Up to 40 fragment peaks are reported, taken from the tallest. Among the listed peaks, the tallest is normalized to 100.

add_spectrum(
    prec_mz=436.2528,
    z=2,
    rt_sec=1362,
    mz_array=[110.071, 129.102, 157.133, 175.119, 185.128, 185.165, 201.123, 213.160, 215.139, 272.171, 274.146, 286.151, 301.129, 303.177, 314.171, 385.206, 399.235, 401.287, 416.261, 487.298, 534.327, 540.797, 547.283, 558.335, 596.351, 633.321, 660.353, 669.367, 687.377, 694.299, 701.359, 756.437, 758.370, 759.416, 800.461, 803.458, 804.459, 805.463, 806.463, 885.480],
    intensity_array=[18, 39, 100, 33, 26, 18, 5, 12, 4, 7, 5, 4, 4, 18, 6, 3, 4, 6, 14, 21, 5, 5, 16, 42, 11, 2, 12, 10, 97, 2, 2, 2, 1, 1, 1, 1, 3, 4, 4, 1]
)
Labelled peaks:
175.119 y1 +R
303.177 y3 +GA
416.261 y4 +L
487.298 y5 +A
558.335 y6 +A
687.377 y7 +E
800.461 y8 +I
185.128 b2 +AI
314.171 b3 +E
385.206 b4 +A
286.151 y3-NH3
399.235 y4-NH3
669.367 y7-H2O
157.133 a2
Best candidate: AIEAALGAR
Estimated confidence: 0.99
Theoretical neutral mass: 870.4923 Da; Intensity explained: 66%; Bonds covered: 7 of 8; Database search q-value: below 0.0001; Observed mass: 870.491 Da

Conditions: The sample was obtained from Homo sapiens. Peptides were generated by digestion with trypsin. Fragmentation type: HCD.